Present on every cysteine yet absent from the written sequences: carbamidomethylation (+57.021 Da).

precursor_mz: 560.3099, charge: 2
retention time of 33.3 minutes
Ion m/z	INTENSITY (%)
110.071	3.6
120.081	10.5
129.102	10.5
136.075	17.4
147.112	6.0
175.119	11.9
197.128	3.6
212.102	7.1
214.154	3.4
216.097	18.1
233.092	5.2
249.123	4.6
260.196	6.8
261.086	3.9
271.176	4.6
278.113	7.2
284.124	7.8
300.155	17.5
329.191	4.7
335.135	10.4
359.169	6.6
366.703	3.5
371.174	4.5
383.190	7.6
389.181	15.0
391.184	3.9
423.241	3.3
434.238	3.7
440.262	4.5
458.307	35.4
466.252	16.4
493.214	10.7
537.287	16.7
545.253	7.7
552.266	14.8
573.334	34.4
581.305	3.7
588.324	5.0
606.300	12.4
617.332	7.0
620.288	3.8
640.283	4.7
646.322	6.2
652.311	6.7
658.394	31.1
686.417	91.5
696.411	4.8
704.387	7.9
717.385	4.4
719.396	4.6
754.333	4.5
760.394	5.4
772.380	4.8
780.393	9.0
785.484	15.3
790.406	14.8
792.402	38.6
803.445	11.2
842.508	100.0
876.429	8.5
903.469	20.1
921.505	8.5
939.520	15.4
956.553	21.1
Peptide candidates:
1. YNGVLDAVIR (confidence 99%)
Molecular formula: C50H82N14O15 | Error: -2.8 ppm | Matched intensity: 47% | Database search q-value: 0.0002 | Residues the ladder does not order: A7-I9
Annotation: 842.508 y8 | 686.417 y6 | 458.307 y4 | 573.334 y5 | 956.553 y9 | 300.155 int(LDA) | 136.075 imm Y | 939.520 y9-17 | 785.484 y7 | 175.119 y1 | 335.135 b3 | 278.113 b2 | 271.176 y2-17 | 261.086 b2-17

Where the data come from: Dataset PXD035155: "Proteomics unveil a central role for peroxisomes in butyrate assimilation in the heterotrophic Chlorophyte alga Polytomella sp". Sample from Polytomella sp. SAG 198.80. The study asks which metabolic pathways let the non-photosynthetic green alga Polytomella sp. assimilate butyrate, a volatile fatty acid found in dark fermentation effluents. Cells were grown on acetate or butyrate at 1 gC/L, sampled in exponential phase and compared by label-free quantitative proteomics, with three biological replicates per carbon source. Recorded for this sample: strain: SAG 198.80; material: cells; medium: HBP medium with butyrate (1 gC/L); time: exponential growth phase. Enzyme used for proteolysis: trypsin. Acquisition instrument: Q Exactive HF.